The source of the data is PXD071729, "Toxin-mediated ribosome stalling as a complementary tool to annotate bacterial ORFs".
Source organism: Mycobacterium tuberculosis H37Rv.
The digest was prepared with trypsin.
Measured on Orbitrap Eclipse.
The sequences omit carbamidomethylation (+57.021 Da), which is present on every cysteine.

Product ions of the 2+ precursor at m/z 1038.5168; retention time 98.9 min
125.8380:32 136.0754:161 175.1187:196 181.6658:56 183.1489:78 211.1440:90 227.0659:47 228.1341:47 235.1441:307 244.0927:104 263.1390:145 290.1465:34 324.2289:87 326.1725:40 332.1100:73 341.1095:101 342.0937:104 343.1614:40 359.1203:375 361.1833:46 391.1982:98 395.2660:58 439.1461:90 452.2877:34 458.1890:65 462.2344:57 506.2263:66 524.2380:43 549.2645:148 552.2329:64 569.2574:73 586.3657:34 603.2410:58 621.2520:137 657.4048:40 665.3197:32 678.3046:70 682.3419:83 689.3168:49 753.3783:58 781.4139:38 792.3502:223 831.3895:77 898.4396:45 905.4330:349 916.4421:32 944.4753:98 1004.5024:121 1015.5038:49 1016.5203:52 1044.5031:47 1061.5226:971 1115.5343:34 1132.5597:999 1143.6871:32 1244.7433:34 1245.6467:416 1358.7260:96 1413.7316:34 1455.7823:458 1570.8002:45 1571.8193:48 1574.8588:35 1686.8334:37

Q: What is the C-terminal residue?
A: R = arginine.

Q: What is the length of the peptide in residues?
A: Number of residues: 19.

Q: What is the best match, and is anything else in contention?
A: YVQDDPLLAGVLNESTADR
Certainty: 0.99

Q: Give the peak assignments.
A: 136.0754 [immonium Y], 175.1187 [y1], 183.1489 [int. PL-CO], 211.1440 [int. PL], 228.1341 [int. VQ], 235.1441 [a2], 244.0927 [int. QD], 263.1390 [b2], 290.1465 [y2], 324.2289 [int. PLL], 326.1725 [int. DPL], 343.1614 [int. VQD], 359.1203 [int. QDD], 361.1833 [y3], 391.1982 [b3], 395.2660 [int. PLLA], 452.2877 [int. PLLAG], 458.1890 [int. VQDD], 462.2344 [y4], 506.2263 [b4], 549.2645 [y5], 603.2410 [b5-H2O], 621.2520 [b5], 678.3046 [y6], 792.3502 [y7], 831.3895 [b7], 898.4396 [y17-H2O++], 905.4330 [y8], 944.4753 [b8], 1004.5024 [y9], 1015.5038 [b9], 1044.5031 [y10-NH3], 1061.5226 [y10], 1115.5343 [y11-NH3], 1132.5597 [y11], 1245.6467 [y12], 1358.7260 [y13], 1455.7823 [y14], 1570.8002 [y15]